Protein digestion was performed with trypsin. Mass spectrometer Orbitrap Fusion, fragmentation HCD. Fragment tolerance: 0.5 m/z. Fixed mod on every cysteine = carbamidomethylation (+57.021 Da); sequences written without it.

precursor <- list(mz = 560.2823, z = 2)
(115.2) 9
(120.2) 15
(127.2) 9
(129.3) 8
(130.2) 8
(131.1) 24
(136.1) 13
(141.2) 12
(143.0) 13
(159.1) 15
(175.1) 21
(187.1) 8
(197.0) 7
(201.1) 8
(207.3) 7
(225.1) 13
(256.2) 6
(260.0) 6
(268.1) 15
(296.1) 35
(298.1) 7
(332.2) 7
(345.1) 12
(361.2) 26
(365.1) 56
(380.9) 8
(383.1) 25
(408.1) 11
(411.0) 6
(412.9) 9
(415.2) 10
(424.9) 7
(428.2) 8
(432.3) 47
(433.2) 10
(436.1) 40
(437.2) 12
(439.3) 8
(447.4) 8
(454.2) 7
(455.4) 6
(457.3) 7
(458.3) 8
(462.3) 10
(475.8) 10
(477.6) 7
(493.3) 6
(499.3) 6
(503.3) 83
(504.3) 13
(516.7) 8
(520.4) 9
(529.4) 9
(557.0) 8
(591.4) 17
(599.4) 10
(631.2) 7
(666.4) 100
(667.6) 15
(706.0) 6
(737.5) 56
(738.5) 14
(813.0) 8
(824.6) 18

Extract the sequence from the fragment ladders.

The precursor m/z of 560.2823 at charge 2+ translates to a neutral mass of 1118.550 Da.

Series: y; read from: C-terminus; start: water plus a proton (19.018):
y1 175.1: +156.1 = R
y2 361.2: +186.1 = W
y3 432.3: +71.1 = A
y4 503.3: +71.0 = A
y5 666.4: +163.1 = Y
y6 737.5: +71.1 = A
y7 824.6: +87.1 = S
Gap from the last y ion to MH+: 295.0 = a stretch that the mass alone does not identify

b ions: N-terminus first, starting mass one proton (1.007):
b2 225.1: +224.1 = a gap consistent with H + S
b3 296.1: +71.0 = A
b4 383.1: +87.0 = S
b5 454.2: +71.1 = A

Partial sequence: [224.1 Da]ASAYAAWR.

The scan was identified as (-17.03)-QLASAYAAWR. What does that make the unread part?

Gap 224.1 -> (-17.03)-QL (224.116)
Its calculated mass is 1118.551 Da, and the precursor gives 1118.550.

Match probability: 0.99
Marked peaks: 136.1 -> immonium Y, 159.1 -> immonium W, 175.1 -> y1, 197.0 -> a2, 207.3 -> b2-H2O, 225.1 -> b2, 268.1 -> a3, 296.1 -> b3, 361.2 -> y2, 365.1 -> b4-H2O, 383.1 -> b4, 412.9 -> y7++, 415.2 -> y3-NH3, 432.3 -> y3, 433.2 -> y3 isotope, 436.1 -> b5-H2O, 454.2 -> b5, 503.3 -> y4, 504.3 -> y4 isotope, 599.4 -> b6-H2O, 666.4 -> y5, 667.6 -> y5 isotope, 737.5 -> y6, 738.5 -> y6 isotope, 824.6 -> y7